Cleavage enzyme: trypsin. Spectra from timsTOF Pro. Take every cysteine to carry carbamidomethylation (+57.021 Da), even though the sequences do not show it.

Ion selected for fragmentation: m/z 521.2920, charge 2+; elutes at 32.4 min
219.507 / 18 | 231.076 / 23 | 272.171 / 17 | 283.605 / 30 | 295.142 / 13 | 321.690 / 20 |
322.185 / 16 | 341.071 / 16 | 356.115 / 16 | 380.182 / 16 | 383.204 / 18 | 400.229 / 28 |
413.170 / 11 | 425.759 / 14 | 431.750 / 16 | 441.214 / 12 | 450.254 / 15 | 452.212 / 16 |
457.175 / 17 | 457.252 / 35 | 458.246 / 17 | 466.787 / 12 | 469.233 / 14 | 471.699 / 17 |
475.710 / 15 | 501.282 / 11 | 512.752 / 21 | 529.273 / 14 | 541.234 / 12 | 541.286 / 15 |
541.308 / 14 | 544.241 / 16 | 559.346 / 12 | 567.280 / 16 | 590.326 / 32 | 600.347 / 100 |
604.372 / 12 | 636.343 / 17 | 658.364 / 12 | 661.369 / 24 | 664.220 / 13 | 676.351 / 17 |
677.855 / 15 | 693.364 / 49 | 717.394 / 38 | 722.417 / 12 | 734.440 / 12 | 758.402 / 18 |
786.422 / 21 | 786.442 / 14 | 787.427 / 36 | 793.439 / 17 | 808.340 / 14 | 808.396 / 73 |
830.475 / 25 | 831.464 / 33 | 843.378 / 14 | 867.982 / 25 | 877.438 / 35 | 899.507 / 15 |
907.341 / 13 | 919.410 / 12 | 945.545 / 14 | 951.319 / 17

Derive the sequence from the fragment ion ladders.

With a charge of 2+, the precursor at m/z 521.2920 amounts to 1040.569 Da as a neutral molecule.

y ladder from the C-terminus, baseline water + proton = 19.018:
y ion 400.229: +381.211 = an unassigned stretch
y ion 501.282: +101.053 = T
y ion 600.347: +99.065 = V
y ion 786.422: +186.075 = W
y ion 899.507: +113.085 = L/I
Difference between MH+ and the last y ion: 142.07 = possibly A + A

Partial sequence: [gap 142.07]LWVT[gap 381.211]. L = Leu or Ile.

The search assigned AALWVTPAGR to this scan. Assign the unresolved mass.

142.07 = AA (calculated 142.074)
381.211 = PAGR (calculated 381.212)
Its calculated mass is 1040.577 Da, and the precursor gives 1040.569.

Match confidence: 0.99
Fragment matches: 600.35 -> y6, 400.23 -> y4, 786.42 -> y7, 383.20 -> y4-NH3, 899.51 -> y8, 450.25 -> y8++, 541.31 -> b5, 501.28 -> y5